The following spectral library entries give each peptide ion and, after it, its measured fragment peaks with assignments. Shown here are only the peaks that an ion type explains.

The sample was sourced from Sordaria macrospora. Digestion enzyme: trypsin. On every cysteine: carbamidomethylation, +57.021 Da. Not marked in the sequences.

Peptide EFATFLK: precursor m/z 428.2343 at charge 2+
74.061 : 73 Imm-T
84.045 : 134 Imm-E-18
84.081 : 138 Imm-K-17
86.097 : 249 Imm-L/I
102.055 : 111 a_1
120.081 : 1000 Imm-F
129.102 : 274 y_1-18
130.086 : 278 y_1-17
145.097 : 159 internal-AT-28
147.113 : 664 y_1
155.081 : 64 internal-AT-18
173.092 : 201 internal-AT
233.164 : 129 internal-FL-28
242.186 : 92 y_2-18
243.170 : 17 y_2-17
249.123 : 669 a_2
259.107 : 240 b_2-18
260.197 : 634 y_2
261.159 : 56 internal-FL
277.119 : 23 b_2
281.171 : 31 y_5-18(2+)
320.160 : 195 a_3
330.145 : 133 b_3-18
354.708 : 27 y_6-18(2+)
362.207 : 31 internal-TFL
363.712 : 30 y_6(2+)
407.265 : 653 y_3
431.193 : 131 b_4-18
433.244 : 39 internal-ATFL
508.312 : 768 y_4
561.339 : 139 y_5-18
579.350 : 871 y_5
726.414 : 35 y_6
Confidence in the match: confident